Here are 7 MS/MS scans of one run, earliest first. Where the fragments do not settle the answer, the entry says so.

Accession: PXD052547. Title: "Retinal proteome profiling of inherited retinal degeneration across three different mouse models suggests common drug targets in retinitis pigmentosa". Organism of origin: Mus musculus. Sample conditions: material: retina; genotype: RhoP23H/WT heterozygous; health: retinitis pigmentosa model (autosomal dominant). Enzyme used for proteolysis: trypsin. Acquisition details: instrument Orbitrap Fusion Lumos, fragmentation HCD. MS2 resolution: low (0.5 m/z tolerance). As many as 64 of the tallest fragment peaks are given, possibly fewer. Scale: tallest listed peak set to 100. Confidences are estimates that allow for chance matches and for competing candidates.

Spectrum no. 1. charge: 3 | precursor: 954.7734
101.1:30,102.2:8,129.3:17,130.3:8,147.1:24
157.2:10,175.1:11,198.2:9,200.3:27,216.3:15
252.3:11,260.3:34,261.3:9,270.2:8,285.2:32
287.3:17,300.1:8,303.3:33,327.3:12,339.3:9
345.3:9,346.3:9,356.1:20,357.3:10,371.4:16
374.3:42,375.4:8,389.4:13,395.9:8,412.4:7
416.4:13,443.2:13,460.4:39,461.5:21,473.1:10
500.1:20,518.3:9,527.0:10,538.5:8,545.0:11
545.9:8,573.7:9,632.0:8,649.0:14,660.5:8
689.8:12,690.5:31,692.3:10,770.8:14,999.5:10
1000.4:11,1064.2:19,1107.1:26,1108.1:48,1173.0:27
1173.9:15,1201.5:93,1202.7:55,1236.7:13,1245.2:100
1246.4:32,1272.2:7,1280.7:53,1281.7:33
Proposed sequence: SSQASGMSEQ[Deamidated]ASATC[Carbamidomethyl]PPRDPEQVAELK 75%; alternatively SSQASGMSEQASATC[Carbamidomethyl]PPRDPEQ[Deamidated]VAELK 10%
The doubt is over which residue is modified.
Observed mass: 2861.298 Da
Peak identities for the first candidate: y1-18 (129.3), y1 (147.1), b2-18 (157.2), b2 (175.1), y2 (260.3), b3-18 (285.2), b3 (303.3), a4 (346.3), y3-18 (371.4), b4 (374.3), b4 iso1 (375.4), y3 (389.4), b5-18 or y4-17 (443.2), y4 (460.4), b6-18 (500.1), b6 (518.3), y18^2 (999.5), y19^2 (1064.2), y21^2 (1173.0), y22^2 (1201.5), y23^2 (1245.2), y24^2 (1280.7)

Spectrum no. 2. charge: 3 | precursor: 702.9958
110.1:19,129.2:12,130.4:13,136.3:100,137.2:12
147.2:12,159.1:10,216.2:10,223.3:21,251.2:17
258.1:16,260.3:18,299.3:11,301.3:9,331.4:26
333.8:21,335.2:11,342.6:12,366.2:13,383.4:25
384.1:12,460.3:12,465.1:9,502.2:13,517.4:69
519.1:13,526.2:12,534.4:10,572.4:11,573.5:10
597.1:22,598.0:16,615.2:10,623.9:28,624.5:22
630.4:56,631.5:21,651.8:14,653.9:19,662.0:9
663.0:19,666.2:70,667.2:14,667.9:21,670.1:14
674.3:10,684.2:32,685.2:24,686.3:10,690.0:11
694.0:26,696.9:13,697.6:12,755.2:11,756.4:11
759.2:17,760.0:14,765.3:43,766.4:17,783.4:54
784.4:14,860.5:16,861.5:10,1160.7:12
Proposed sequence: HIDC[Carbamidomethyl]ASVYGNETEIGEALK with an M+1 precursor 80%; alternatively HIDC[Carbamidomethyl]ASVYGN[Deamidated]ETEIGEALK 5%
Either deamidation, or the instrument picked a heavier isotope.
Observed mass: 2105.966 Da (M+1 peak)
Peak identities for the first candidate: imm(H) (110.1), imm(Y) (136.3), y1 (147.2), b2 (251.2), y2 (260.3), b5^2 (299.3), y3 (331.4), b6^2 (342.6), b3 (366.2), y4 (460.3), b9^2 (502.2), y5 (517.4), b4 (526.2), b5 (597.1), b11^2 (623.9), y6 (630.4), y6 iso1 (631.5), b6-18 (666.2), b6-18 iso1 (667.2), b12^2 (674.3), b6 (684.2), precursor-18^3 (696.9), b7-18 (765.3), b7-18 iso1 (766.4), b7 (783.4), b7 iso1 (784.4), y8 (860.5), y8 iso1 (861.5), y11 (1160.7)

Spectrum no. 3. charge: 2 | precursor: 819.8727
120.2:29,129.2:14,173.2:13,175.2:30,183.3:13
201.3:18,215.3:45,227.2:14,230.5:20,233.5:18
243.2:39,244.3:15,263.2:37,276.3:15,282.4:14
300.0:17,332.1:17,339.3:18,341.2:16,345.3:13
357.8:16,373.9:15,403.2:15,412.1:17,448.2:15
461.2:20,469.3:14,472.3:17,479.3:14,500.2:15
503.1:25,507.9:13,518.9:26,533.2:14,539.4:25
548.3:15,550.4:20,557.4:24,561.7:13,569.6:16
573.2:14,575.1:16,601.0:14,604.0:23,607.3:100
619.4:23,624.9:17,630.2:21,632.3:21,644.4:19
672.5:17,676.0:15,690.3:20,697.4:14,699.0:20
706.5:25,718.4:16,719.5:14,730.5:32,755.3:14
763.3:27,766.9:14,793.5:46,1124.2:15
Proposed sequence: IEN[Deamidated]NMDQSVGFVER 65%; alternatively IENN[Deamidated]MDQSVGFVER 30%
The doubt is over which residue is modified.
Observed mass: 1637.731 Da
Peak identities for the first candidate: imm(F) (120.2), y1 (175.2), a2 (215.3), b2 (243.2), b3-17 (341.2), y3 (403.2), b4 (472.3), y9^2 (518.9), y4 (550.4), y5 (607.3), y12^2 (699.0), y6 (706.5), b6 (718.4), y7 (793.5)

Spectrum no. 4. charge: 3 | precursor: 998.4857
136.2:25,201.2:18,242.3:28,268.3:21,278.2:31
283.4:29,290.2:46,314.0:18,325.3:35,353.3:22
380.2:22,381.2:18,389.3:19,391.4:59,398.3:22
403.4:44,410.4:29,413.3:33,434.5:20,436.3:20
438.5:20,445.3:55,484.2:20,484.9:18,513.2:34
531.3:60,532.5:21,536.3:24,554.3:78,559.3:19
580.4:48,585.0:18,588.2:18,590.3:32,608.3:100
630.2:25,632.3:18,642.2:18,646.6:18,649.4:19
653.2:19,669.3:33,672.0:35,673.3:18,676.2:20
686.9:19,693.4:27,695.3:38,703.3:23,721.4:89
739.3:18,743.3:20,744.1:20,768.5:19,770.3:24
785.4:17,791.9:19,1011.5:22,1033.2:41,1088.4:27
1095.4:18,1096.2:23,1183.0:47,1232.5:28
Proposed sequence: C[Carbamidomethyl]ELQVGLQ[Deamidated]PGQAEQLTASDPHWLTTGR 55%; alternatively C[Carbamidomethyl]ELQVGLQPGQ[Deamidated]AEQLTASDPHWLTTGR 20%; alternatively C[Carbamidomethyl]ELQVGLQPGQAEQ[Deamidated]LTASDPHWLTTGR 5%
The doubt is over which residue is modified.
Observed mass: 2992.435 Da
Peak identities for the first candidate: b2 (290.2), b3 (403.4), y4 (434.5), b4 (531.3), b4 iso1 (532.5), b5 (630.2), b6-18 (669.3), y14^2 (791.9), y19^2 (1033.2), y22^2 (1183.0), y23^2 (1232.5)

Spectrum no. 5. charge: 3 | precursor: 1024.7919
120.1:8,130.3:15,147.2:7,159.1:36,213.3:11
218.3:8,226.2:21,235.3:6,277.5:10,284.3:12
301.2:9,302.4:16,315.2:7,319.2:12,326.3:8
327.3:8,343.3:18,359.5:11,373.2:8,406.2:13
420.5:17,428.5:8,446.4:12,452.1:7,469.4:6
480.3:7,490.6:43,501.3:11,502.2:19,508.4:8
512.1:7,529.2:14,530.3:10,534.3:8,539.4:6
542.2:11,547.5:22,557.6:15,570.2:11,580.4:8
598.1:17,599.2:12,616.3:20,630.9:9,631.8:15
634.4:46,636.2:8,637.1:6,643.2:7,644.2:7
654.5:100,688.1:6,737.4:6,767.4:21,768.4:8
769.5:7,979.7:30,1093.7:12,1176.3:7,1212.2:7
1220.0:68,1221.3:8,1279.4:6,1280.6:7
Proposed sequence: STSGPGM[Oxidation]PMN[Deamidated]WPQFEEWNPDLPHTTAK 50%; alternatively STSGPGM[Oxidation]PMNWPQ[Deamidated]FEEWNPDLPHTTAK 15%; alternatively STSGPGM[Oxidation]PMNWPQFEEWNPDLPHTTAK with an M+1 precursor 10%
Observed mass: 3071.354 Da
Peak identities for the first candidate: imm(F) (120.1), y1-17 (130.3), y1 (147.2), imm(W) (159.1), y2 (218.3), y3-18 (301.2), y3-17 (302.4), b4-18 (315.2), y3 (319.2), y4 (420.5), b6-18 (469.4), y9^2 (490.6), y5-18 (539.4), y10^2 (547.5), y5 (557.6), b7-18 (616.3), b7 (634.4), y6 (654.5), y7 (767.4), y7 iso1 (768.4), y9 (979.7), y10 (1093.7), y20^2 (1220.0)

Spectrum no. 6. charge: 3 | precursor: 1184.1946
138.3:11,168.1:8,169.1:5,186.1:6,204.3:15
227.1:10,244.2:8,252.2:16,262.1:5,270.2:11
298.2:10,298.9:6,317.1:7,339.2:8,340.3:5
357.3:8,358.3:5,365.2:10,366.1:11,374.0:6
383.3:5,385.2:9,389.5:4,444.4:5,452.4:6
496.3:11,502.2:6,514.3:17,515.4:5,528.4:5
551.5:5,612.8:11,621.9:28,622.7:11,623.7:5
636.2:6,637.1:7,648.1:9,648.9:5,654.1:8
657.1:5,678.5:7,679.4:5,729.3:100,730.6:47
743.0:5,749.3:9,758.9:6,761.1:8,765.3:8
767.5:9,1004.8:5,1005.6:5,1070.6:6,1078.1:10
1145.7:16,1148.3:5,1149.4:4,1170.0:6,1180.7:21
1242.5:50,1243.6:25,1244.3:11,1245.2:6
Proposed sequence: DSDSGDALC[Carbamidomethyl]DLYVEPEASPATLPATEDPPC[Carbamidomethyl]LSR with an M+2 precursor 90%
Modified residues: carbamidomethylation on C9 and carbamidomethylation on C30
Theoretical neutral mass: 3547.5607 Da
Intensity explained: 34%
Observed mass: 3549.562 Da (M+2 peak)
Peak identities: y2-18 (244.2), y2 (262.1), y6^2 (365.2), y11^2 (621.9), b7 (648.1), y6 (729.3), b8 (761.1), y11 (1242.5), y11 iso1 (1243.6)

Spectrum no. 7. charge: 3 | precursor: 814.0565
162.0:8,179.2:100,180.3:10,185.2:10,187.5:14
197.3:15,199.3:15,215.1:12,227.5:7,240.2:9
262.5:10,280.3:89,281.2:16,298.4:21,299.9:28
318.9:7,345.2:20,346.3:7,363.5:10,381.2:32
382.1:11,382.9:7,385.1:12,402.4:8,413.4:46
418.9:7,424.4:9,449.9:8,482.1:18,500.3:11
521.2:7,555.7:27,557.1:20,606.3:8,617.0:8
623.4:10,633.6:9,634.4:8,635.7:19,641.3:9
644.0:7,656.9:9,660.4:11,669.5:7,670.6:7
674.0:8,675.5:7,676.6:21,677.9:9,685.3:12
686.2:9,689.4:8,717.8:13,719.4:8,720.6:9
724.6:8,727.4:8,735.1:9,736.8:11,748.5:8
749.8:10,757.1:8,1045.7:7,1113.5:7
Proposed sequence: GAFSNPETLDLYRDIPELQDF 30%
Observed mass: 2439.148 Da
Peak identities: b4-18 (345.2), b7-18 (685.3), y6 (748.5)